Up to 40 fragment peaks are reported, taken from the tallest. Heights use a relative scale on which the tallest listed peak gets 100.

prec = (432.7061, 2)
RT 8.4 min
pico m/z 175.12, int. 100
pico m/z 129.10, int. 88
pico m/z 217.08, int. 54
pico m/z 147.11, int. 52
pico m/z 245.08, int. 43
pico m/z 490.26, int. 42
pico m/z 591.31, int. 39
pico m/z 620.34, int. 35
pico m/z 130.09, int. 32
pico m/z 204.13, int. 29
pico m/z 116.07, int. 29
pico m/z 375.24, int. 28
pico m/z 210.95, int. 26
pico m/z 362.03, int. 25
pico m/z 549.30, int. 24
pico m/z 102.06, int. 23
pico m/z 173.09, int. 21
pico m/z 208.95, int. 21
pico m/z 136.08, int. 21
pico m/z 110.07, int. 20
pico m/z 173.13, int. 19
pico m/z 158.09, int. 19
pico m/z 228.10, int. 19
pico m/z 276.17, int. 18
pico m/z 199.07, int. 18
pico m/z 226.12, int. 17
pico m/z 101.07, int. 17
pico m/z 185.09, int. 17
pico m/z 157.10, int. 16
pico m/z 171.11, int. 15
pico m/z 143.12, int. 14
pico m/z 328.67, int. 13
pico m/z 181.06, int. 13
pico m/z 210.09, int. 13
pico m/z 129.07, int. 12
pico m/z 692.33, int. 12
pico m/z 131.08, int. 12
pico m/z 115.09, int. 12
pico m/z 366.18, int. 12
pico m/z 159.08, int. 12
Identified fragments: 175.12 is y1, 276.17 is y2, 375.24 is y3, 549.30 is y5, 620.34 is y6, 245.08 is b2, 158.09 is y1-NH3, 217.08 is a2, 102.06 is imm(E)
Likeliest peptide: DEASSVTR
Certainty: moderate
Close rivals: DGTTDVTR [very low]
The evidence is split between these peptides.
Measured neutral mass: 863.398 Da

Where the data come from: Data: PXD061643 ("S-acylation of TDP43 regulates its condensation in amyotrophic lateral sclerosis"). Taxonomy: Homo sapiens. enzyme=trypsin. Tandem mass spectra were obtained on Q Exactive by means of HCD fragmentation.